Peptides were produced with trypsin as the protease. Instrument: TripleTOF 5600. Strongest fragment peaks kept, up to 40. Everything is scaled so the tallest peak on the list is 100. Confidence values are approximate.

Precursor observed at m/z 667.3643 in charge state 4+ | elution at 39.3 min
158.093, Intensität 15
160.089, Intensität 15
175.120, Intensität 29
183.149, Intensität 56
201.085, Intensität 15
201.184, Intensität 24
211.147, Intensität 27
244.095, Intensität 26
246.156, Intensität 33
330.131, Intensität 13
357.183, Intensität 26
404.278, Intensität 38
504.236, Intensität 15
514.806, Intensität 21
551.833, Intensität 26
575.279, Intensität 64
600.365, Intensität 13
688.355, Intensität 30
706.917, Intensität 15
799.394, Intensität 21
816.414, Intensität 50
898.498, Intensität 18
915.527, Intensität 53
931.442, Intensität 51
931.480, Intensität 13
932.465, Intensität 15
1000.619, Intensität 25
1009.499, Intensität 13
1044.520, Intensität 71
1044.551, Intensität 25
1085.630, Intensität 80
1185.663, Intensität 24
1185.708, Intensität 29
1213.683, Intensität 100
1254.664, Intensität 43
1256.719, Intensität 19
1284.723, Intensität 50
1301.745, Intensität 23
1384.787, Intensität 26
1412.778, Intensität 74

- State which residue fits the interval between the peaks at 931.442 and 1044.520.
  Here the gap is 113.078, a match for leucine or isoleucine (L/I) with its residue mass of 113.084.

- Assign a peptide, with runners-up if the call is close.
  [iTRAQ8plex]-VGRPSNIGQAQPIIDQLAEEAR
Confidence: very high

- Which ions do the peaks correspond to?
  y1 = 175.120 | y2 = 246.156 | y4 = 504.236 | y5 = 575.279 | y6 = 688.355 | y7 = 816.414 | y8 = 931.442 | y9 = 1044.520 | y11 = 1254.664 | b1 = 404.278 | b6 = 915.527 | b7++ = 514.806 | b8 = 1085.630 | b9 = 1213.683 | b10 = 1284.723 | b11 = 1412.778 | y1-NH3 = 158.093 | y3-H2O = 357.183 | y7-NH3 = 799.394 | b3-NH3 = 600.365 | b6-NH3 = 898.498 | a11 = 1384.787 | int AE = 201.085